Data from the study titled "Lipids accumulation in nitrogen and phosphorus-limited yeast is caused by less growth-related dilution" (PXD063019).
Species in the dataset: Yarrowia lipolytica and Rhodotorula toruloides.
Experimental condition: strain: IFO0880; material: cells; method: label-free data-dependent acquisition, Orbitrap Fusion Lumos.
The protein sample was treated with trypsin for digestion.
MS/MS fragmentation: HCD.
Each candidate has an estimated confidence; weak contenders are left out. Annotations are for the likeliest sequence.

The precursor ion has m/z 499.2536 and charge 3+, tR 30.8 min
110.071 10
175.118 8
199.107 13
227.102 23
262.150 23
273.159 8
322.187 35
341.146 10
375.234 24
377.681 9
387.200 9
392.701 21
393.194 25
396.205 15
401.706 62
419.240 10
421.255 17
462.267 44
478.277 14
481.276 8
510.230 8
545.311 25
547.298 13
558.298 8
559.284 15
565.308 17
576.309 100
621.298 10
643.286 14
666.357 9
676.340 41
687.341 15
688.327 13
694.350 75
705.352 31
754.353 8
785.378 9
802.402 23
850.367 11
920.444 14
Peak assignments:
- imm H, 110.071
- y1, 175.118
- internal EP-CO, 199.107
- internal EP, 227.102
- y2, 262.150
- b3, 322.187
- internal PEN, 341.146
- y3, 375.234
- b8-H2O++, 387.200
- y7-H2O++, 392.701
- y7-NH3++, 393.194
- b8++, 396.205
- y7++, 401.706
- b4, 421.255
- y4, 462.267
- b5, 478.277
- b6-H2O, 547.298
- y5-H2O, 558.298
- y5-NH3, 559.284
- b6, 565.308
- y5, 576.309
- a7, 666.357
- b7-H2O, 676.340
- y6-H2O, 687.341
- y6-NH3, 688.327
- b7, 694.350
- y6, 705.352
- y7-NH3, 785.378
- y7, 802.402
- b9, 920.444
Proposed peptide: AIHVGSEPENSISR
Conf.: secure, 99%
Modifications: none | Chemical formula: C62H102N20O23 | Calculated mass: 1494.7427 Da | Mass error: -2.5 ppm | Bonds covered: 11 of 13 | Measured neutral mass: 1494.739 Da | Order not fixed by the main ion series: A1-H3